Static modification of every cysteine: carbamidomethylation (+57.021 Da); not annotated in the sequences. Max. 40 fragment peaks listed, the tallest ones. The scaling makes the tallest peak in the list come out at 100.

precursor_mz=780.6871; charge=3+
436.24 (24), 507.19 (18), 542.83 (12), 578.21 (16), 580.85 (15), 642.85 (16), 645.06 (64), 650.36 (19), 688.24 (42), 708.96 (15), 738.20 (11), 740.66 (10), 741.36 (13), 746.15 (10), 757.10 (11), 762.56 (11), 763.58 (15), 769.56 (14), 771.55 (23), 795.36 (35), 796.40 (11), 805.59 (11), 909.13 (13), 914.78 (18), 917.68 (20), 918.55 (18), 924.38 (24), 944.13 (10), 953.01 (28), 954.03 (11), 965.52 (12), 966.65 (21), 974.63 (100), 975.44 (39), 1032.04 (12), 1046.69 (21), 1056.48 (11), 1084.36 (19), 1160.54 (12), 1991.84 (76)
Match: DYNPNQKPVSLCEGCAAGGFR
Confidence: 0.99
Explained intensity: 49%
Backbone bonds with an ion: 11 of 20
Measured neutral mass: 2339.039 Da
Peaks accounted for: y18++ at 974.63; y19+++ at 688.24; y8+ at 795.36; b17++ at 953.01; y9+ at 924.38; y4+ at 436.24; b16++ or y17-NH3++ at 917.68; y10+ at 1084.36; y5+ at 507.19; y12++ at 642.85; y6+ at 578.21; b12++ at 708.96; y10++ at 542.83; y18-H2O++ at 965.52; b9+ at 1056.48; y7+ at 738.20; y8+ isotope at 796.40; y14++ at 740.66; b17-H2O++ at 944.13

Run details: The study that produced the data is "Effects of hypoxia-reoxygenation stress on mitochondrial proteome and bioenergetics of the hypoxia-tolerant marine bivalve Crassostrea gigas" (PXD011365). Material from Magallana gigas was analysed. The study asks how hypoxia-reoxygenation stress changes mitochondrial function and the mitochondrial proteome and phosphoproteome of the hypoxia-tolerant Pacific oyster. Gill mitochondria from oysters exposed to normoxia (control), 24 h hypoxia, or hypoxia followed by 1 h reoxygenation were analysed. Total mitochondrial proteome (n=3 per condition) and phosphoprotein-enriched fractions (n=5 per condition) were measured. Conditions of this sample: material: gill mitochondria; extract: phosphoprotein-enriched mitochondrial proteins. Digestion of the proteins employed trypsin. Fragmentation: CID. Fragment masses are of low resolution, good to about 0.5 m/z.